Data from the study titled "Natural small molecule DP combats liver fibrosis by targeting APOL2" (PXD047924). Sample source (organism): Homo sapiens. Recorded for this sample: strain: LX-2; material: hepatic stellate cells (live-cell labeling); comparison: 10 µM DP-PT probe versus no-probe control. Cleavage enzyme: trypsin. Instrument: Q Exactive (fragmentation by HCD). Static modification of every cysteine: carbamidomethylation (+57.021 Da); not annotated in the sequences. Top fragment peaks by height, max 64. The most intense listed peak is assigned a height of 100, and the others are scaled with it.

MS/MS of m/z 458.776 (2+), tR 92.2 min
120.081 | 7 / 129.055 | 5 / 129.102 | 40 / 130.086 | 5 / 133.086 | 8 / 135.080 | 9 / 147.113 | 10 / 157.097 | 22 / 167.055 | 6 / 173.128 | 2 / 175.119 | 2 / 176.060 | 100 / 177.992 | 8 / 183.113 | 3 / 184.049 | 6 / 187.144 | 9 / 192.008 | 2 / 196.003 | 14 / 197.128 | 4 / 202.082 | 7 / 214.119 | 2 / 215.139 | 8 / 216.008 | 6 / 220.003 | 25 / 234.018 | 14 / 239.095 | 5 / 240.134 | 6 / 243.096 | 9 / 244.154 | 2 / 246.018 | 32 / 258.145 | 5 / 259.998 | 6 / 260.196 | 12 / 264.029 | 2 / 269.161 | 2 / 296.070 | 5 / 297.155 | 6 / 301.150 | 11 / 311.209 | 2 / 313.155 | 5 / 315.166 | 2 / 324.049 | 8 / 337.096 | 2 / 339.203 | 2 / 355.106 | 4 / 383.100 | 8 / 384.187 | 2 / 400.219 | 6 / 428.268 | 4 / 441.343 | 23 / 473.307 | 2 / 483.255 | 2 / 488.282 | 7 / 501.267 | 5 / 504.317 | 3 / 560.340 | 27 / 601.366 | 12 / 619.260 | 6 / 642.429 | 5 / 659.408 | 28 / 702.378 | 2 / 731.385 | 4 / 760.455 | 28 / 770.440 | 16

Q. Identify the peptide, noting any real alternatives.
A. {"(+43.01)-LTVSNVLK": "85%"}

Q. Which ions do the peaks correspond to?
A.
y1	147.11
y2	260.20
y4	473.31
y5	560.34
y6	659.41
y7	760.46
b1	157.10
b2	258.15
b7	770.44
y1-17	130.09
b2-18	240.13
b3-18	339.20
a1	129.10
internal VSN	301.15
internal VSNV	400.22

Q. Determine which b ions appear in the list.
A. b1, b2 and b7.

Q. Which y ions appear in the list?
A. y1, y2, y4, y5, y6 and y7.

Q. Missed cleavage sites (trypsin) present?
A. There are none.

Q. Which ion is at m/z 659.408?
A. The ion observed at m/z 659.408 is y6. It represents the last 6 residues (VSNVLK), charge 1+.